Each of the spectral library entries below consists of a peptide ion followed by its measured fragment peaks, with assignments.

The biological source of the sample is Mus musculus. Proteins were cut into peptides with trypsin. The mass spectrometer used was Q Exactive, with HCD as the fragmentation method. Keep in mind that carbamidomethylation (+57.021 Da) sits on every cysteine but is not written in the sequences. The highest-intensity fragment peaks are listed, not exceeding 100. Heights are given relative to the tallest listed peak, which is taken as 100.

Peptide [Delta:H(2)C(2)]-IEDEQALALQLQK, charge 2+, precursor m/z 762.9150
110.06 [4] 110.07 [6] 112.11 [23] [a1] 120.08 [8] 128.07 [23]
129.07 [4] 129.10 [18] [y1-H2O] 130.09 [13] [y1-NH3] 136.08 [11] 147.11 [20] [y1]
157.13 [8] [int(AL-CO)] 159.09 [7] 159.11 [3] 170.12 [3] 175.12 [5]
185.13 [6] [int(AL)] 213.16 [9] 215.14 [3] 225.12 [3] 240.10 [5] [int(EQ-H2O)]
240.13 [5] 241.15 [100] [a2] 242.15 [15] [int(LQ)] 243.10 [3] 243.13 [4]
245.08 [4] [int(ED)] 256.16 [6] [int(ALA)] 257.16 [12] [y2-H2O] 258.11 [5] [int(EQ)] 258.14 [19] [y2-NH3]
269.15 [83] [b2] 271.09 [15] 275.17 [16] [y2] 298.21 [3] [int(LAL)] 302.88 [16]
311.13 [4] [int(EQA-H2O)] 312.19 [5] 313.19 [17] [int(QAL)] 329.14 [4] [int(EQA)] 352.20 [3]
355.12 [4] [int(DEQ-H2O)] 355.23 [3] [int(LQL)] 367.20 [7] 369.25 [5] [int(ALAL)] 370.21 [5] [int(QLQ)]
373.13 [12] [int(DEQ)] 384.18 [77] [b3] 384.22 [6] [int(QALA)] 388.25 [33] [y3] 400.13 [6]
424.22 [3] 426.27 [13] [int(LALQ)] 427.15 [3] 444.17 [10] [int(DEQA)] 480.28 [6]
485.22 [11] [a4] 495.26 [4] 497.31 [7] 498.30 [10] [y4-H2O] 499.28 [14] [y4-NH3]
512.23 [4] 513.22 [39] [b4] 513.26 [4] 516.31 [26] [y4] 528.19 [3]
530.25 [12] 537.30 [3] 539.35 [4] 554.33 [4] 557.26 [6]
599.23 [4] 608.34 [3] 610.39 [4] 612.38 [3] [y5-NH3] 613.28 [3] [a5]
623.27 [8] [b5-H2O] 625.37 [3] 628.29 [10] 629.40 [26] [y5] 641.28 [38] [b5]
677.28 [3] 683.41 [4] [y6-NH3] 687.02 [7] 694.30 [8] [b6-H2O] 695.29 [3] [b6-NH3]
700.43 [43] [y6] 712.31 [65] [b6] 741.37 [5] 813.52 [38] [y7] 825.40 [14] [b7]
884.55 [38] [y8] 896.44 [9] [b8] 995.58 [12] [y9-NH3] 1012.61 [14] [y9] 1085.58 [3]
1141.66 [10] [y10] 1151.61 [4] 1239.65 [5] [y11-NH3] 1256.68 [30] [y11] 1385.73 [3] [y12]
Match probability: 90%

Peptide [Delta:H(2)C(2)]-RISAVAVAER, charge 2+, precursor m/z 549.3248
81.90 [4] 84.04 [41] [imm E-H2O] 84.08 [37] 86.10 [49] [imm L/I] 88.04 [5]
96.08 [5] 98.10 [6] 101.07 [8] 102.05 [33] [imm E] 108.31 [4]
110.07 [18] 112.09 [9] [imm R-NH3] 113.07 [5] 115.09 [5] 120.08 [18]
129.07 [6] 129.10 [39] 130.05 [4] 130.09 [10] 134.04 [4]
136.08 [19] 141.10 [9] 147.11 [15] 155.08 [15] 155.12 [5]
158.09 [8] [y1-NH3] 159.08 [6] 159.11 [7] 162.09 [7] 171.11 [5]
173.09 [6] 173.53 [4] 175.12 [50] [y1] 177.98 [4] 181.13 [6]
183.08 [13] 183.12 [13] [b1] 185.21 [4] 201.09 [9] 201.12 [5]
204.68 [100] 204.69 [13] 204.70 [5] 207.11 [4] 213.09 [5]
216.10 [5] 218.15 [6] 226.12 [7] 234.14 [10] 240.10 [5]
241.08 [14] 243.14 [6] 251.19 [5] 258.14 [6] [int(SAV)] 259.09 [10]
266.59 [4] 269.12 [7] 273.18 [4] 279.18 [4] [b2-NH3] 298.14 [5]
302.87 [6] 302.89 [6] 312.12 [6] 358.17 [7] [y3-NH3] 369.14 [6]
387.19 [7] 409.97 [6] 413.64 [4] 416.54 [5] 441.16 [6]
458.20 [4] 465.01 [10] 486.25 [5] 493.01 [5] 494.68 [5]
508.39 [4] 519.80 [25] 521.00 [9] 527.80 [5] 540.32 [4] [p-H2O++]
540.82 [9] [p-NH3++] 545.30 [9] [y5] 562.32 [6] 624.38 [13] [b6] 625.31 [4]
644.37 [6] [y6] 715.41 [5] [y7] 723.45 [7] [b7] 747.40 [6] 795.49 [5]
802.44 [21] [y8] 826.78 [6] 895.53 [7] 915.52 [14] [y9]
Match probability: 85%